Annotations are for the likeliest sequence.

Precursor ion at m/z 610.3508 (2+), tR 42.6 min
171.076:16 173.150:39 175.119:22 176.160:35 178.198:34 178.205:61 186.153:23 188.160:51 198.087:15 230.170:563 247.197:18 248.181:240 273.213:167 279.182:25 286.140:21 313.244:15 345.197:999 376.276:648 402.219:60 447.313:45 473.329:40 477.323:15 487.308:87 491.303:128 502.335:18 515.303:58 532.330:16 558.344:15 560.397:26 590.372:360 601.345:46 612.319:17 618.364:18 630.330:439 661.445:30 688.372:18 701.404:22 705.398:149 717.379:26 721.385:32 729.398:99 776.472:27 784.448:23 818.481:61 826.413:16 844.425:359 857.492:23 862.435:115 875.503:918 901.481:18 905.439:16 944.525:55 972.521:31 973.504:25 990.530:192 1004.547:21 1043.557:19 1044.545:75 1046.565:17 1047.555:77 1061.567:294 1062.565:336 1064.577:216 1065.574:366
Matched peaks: [(345.197, "b1"), (875.503, "y6"), (376.276, "y1"), (230.170, "tag ion"), (630.330, "b4"), (590.372, "y3"), (844.425, "b6"), (705.398, "y4"), (491.303, "y2"), (729.398, "b5"), (487.308, "a3"), (818.481, "y5"), (402.219, "b2"), (515.303, "b3"), (601.345, "precursor-H2O++"), (857.492, "y6-H2O"), (701.404, "a5"), (286.140, "internal GID"), (688.372, "y4-NH3"), (612.319, "b4-H2O"), (826.413, "b6-H2O")]
Peptide call: [TMT6plex]-N[Deamidated]GIDVDK[TMT6plex] [99%]
Formula: C47[13C]8H92N10[15N]2O18 | Calculated mass: 1218.6862 Da | Share of listed intensity explained: 63% | Stretches of unproven order: none

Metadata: Sample source (organism): Mus musculus. Sample details: run type: fraction series; material: liver; genotype: Hlcs floxed; time: 24 h fasted; tmt mix: eGFP-injected control and iCre-injected Hlcs liver knockout; fraction: 20. The digesting enzyme was trypsin. The spectra come from Orbitrap Fusion Lumos, and fragmentation was by HCD.